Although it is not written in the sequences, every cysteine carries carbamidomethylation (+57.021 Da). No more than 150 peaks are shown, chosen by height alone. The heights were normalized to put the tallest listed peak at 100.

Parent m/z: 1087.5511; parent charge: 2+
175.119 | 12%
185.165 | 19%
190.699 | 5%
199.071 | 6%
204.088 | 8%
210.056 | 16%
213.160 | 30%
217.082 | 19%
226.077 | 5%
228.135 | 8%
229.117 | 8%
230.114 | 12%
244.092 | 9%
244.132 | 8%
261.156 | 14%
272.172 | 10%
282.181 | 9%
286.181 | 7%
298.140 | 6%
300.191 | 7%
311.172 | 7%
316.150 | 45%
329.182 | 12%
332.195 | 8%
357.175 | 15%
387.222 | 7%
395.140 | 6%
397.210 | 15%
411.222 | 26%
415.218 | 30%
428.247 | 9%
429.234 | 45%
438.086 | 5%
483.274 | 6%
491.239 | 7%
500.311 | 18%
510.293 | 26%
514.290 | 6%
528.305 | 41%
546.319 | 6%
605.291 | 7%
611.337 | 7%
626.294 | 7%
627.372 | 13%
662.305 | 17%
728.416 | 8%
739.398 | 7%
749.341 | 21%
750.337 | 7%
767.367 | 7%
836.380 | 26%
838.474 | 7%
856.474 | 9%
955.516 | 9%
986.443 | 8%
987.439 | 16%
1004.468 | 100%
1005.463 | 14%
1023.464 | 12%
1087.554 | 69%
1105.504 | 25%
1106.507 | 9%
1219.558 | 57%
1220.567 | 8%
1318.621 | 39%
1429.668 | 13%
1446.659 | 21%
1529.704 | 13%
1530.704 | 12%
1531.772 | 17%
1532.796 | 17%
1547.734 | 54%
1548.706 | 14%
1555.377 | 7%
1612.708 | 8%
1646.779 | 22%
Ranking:
#1 LVSEVVTQVNTPASSGNTENK 0.99
Modifications: none | Theoretical neutral mass: 2173.0863 Da | Mass error: +0.6 ppm | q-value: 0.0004 | Precursor neutral mass: 2173.088 Da | Residues whose order the peaks leave open: L1-V2, P12-A13, T18-E19, N20-K21
Assigned peaks: 261.156: y_2; 491.239: y_4; 605.291: y_5; 662.305: y_6; 749.341: y_7; 836.380: y_8; 1004.468: y_10; 1105.504: y_11; 1219.558: y_12; 1318.621: y_13; 1446.659: y_14; 1547.734: y_15; 1646.779: y_16; 213.160: b_2; 300.191: b_3; 429.234: b_4; 528.305: b_5; 627.372: b_6; 728.416: b_7; 856.474: b_8; 244.132: y_2-NH3; 986.443: y_10-H2O; 987.439: y_10-NH3; 1429.668: y_14-NH3; 1529.704: y_15-H2O; 282.181: b_3-H2O; 411.222: b_4-H2O; 510.293: b_5-H2O; 838.474: b_8-H2O; 185.165: a_2; 500.311: a_5; 1087.554: parent++; 199.071: int. SE-H2O; 217.082: int. SE; 228.135: int. QV; 229.117: int. EV; 230.114: int. TQ; 244.092: int. EN; 298.140: int. VSE-H2O; 311.172: int. VTQ-H2O; 316.150: int. VSE; 329.182: int. VTQ; 357.175: int. TPAS; 415.218: int. VSEV; 428.247: int. VVTQ; 1005.463: y_10 M+1; 1106.507: y_11 M+1; 1220.567: y_12 M+1; 1530.704: y_15-H2O M+1

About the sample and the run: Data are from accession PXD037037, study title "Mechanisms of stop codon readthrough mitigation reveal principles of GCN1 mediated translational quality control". The study's record names Caenorhabditis elegans and Homo sapiens. Proteins were digested with trypsin. Instrument and fragmentation method: Q Exactive HF, HCD.